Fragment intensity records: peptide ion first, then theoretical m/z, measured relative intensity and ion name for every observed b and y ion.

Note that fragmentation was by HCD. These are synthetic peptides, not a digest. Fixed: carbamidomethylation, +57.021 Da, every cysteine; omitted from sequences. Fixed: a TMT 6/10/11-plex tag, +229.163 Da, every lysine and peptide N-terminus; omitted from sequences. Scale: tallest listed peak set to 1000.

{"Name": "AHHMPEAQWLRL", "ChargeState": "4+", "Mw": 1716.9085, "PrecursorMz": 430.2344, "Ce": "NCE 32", "mz_array": [132.102,236.127,288.166,288.203,301.207,311.492,353.686,401.287,402.213,438.266,466.734,502.253,566.282,575.325,587.366,706.366,715.425], "intensity_array": [50,30,980,430,80,80,760,780,110,410,590,300,90,510,1000,760,100], "ann": ["y1","b4(3+)","b3(2+)","y2","b1","b6(3+)","b4(2+)","y3","b5(2+)","b2","b6(2+)","b7(2+)","b8(2+)","b3","y4","b4","y5"]}

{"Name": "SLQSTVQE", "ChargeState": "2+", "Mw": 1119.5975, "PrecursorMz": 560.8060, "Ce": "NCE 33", "mz_array": [148.060,276.119,430.286,558.345,645.377,746.425,845.493,973.552], "intensity_array": [180,400,190,410,250,1000,660,80], "ann": ["y1","y2","b2","b3","b4","b5","b6","b7"]}

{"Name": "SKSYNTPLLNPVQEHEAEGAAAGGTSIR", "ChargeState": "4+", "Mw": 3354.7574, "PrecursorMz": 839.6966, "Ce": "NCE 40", "mz_array": [175.119,288.203,317.202,337.734,375.235,381.250,462.781,476.283,519.803,533.304,570.327,590.326,618.853,674.460,675.395,731.937,761.492,788.959,803.437,837.485,860.458,924.555,989.501,1038.598,1060.538,1139.646,1189.581,1326.640,1349.783,1455.682,1576.910,1583.741,1779.862], "intensity_array": [410,70,60,40,30,70,120,20,620,40,1000,100,100,40,990,380,40,590,100,30,470,40,240,190,520,170,330,170,70,110,50,90,40], "ann": ["y1","y2","b1","b2(2+)","y3","b3(2+)","b4(2+)","y4","b5(2+)","y5","b6(2+)","y6","b7(2+)","b2","b8(2+)","b9(2+)","b3","b10(2+)","y9","b11(2+)","y10","b4","y11","b5","y12","b6","y13","y14","b8","y15","b10","y16","y18"]}

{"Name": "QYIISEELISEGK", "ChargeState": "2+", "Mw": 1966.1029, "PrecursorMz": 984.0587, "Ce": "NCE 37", "mz_array": [358.229,376.276,433.297,521.292,562.340,634.376,649.372,747.460,762.456,834.492,875.540,963.535,1004.583,1092.578,1133.625,1205.661,1220.657,1318.746,1333.741,1405.778,1446.825,1534.820,1591.842,1609.889], "intensity_array": [870,420,540,1000,190,860,590,430,250,160,190,160,140,400,90,230,270,80,170,20,60,10,20,70], "ann": ["b1","y1","y2","b2","y3","b3","y4","b4","y5","b5","y6","b6","y7","b7","y8","b8","y9","b9","y10","b10","y11","b11","b12","y12"]}

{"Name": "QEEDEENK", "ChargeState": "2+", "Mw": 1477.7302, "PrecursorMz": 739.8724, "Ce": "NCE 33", "mz_array": [358.229,376.276,487.271,490.319,616.314,619.361,731.341,748.404,860.383,863.431,989.426,992.473,1121.516], "intensity_array": [359,160,233,176,130,164,1000,332,156,168,126,176,382], "ann": ["b1","y1","b2","y2","b3","y3","b4","y4","b5","y5","b6","y6","y7"]}

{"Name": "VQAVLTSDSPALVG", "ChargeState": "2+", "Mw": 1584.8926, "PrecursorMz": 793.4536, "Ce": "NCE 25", "mz_array": [329.239,456.282,457.297,528.334,627.403,740.487,841.534,928.567,1043.593,1130.625,1298.715], "intensity_array": [51,304,89,89,468,785,532,101,392,1000,367], "ann": ["b1","y5","b2","b3","b4","b5","b6","b7","b8","b9","b11"]}

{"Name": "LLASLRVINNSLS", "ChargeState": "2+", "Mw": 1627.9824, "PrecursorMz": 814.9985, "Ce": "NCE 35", "mz_array": [219.134,343.254,442.300,456.338,491.834,527.375,548.376,605.398,614.407,662.419,705.935,762.477,883.593,902.505,1015.589,1102.621,1173.659,1286.743,1410.863], "intensity_array": [40,710,170,360,40,230,80,140,200,350,1000,560,50,50,40,160,280,300,50], "ann": ["y2","b1","b6(2+)","b2","b7(2+)","b3","b8(2+)","b9(2+)","b4","b10(2+)","b11(2+)","b12(2+)","b6","y8","y9","y10","y11","y12","b11"]}

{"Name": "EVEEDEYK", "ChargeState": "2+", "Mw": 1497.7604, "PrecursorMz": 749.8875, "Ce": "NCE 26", "mz_array": [359.213,376.276,458.281,539.339,587.324,668.382,716.366,783.409,831.393,912.451,960.436,1041.494,1140.562], "intensity_array": [380,280,310,410,370,1000,240,230,980,280,450,200,390], "ann": ["b1","y1","b2","y2","b3","y3","b4","y4","b5","y5","b6","y6","y7"]}

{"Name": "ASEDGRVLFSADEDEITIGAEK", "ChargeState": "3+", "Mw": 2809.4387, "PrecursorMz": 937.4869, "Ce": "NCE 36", "mz_array": [301.207,373.734,376.276,388.239,423.219,472.754,505.318,517.282,529.296,576.355,602.830,632.309,633.377,646.346,681.864,689.330,739.378,746.461,803.904,845.431,847.509,861.413,925.934,944.500,960.593,982.476,1033.000,1057.584,1089.635,1090.076,1118.053,1147.589,1153.571,1204.662,1212.111,1218.092,1255.627,1333.705,1448.732,1477.748,1519.769,1606.801,1721.818,1850.861], "intensity_array": [112,10,418,41,102,31,224,82,51,214,51,531,1000,61,51,20,694,408,112,20,551,653,643,20,153,224,173,20,214,326,71,31,31,102,10,31,41,153,31,71,20,41,41,31], "ann": ["b1","y5(2+)","y1","b2","b6(2+)","b7(2+)","y2","b3","b8(2+)","y3","b9(2+)","b4","y4","b10(2+)","b11(2+)","b5","b12(2+)","y5","y13(2+)","b6","y6","b14(2+)","b15(2+)","b7","y7","b16(2+)","b17(2+)","b8","y8","y18(2+)","b19(2+)","y19(2+)","b20(2+)","y9","y20(2+)","b21(2+)","y21(2+)","y10","y11","b12","y12","y13","b14","b15"]}

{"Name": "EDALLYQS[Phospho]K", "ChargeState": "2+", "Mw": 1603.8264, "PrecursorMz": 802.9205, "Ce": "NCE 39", "mz_array": [359.213,376.276,474.240,545.277,658.361,771.445,934.508,1062.567,1131.601], "intensity_array": [250,920,1000,690,780,510,150,40,50], "ann": ["b1","y1","b2","b3","b4","b5","b6","b7","y7"]}

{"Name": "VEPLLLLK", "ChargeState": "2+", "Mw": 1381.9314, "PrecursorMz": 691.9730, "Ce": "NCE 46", "mz_array": [329.239,376.276,458.281,489.360,555.334,602.444,668.418,715.528,781.502,828.612,894.586,925.665,1007.670,1054.707], "intensity_array": [910,720,1000,480,280,340,570,200,380,50,130,170,20,30], "ann": ["b1","y1","b2","y2","b3","y3","b4","y4","b5","y5","b6","y6","b7","y7"]}

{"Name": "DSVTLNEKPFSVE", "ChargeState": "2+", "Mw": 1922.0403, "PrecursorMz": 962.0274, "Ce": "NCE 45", "mz_array": [148.060,247.129,334.161,345.197,432.229,531.298,578.282,632.345,673.390,745.429,859.472,935.540,988.515], "intensity_array": [60,50,10,1000,920,490,30,420,80,150,160,30,100], "ann": ["y1","y2","y3","b1","b2","b3","y5","b4","b8(2+)","b5","b6","y6","b7"]}

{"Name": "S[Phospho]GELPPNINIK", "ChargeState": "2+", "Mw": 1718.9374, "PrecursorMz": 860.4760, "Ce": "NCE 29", "mz_array": [376.276,397.169,454.190,489.360,512.821,569.363,583.233,603.403,696.317,716.487,793.369,830.530,927.582,1004.465,1024.635,1117.549,1137.719,1231.592,1323.783,1344.676], "intensity_array": [310,170,10,100,200,10,300,180,700,60,20,40,130,20,1000,20,120,20,70,20], "ann": ["y1","b1","b2","y2","y7(2+)","y8(2+)","b3","y3","b4","y4","b5","y5","y6","b7","y7","b8","y8","b9","y10","b10"]}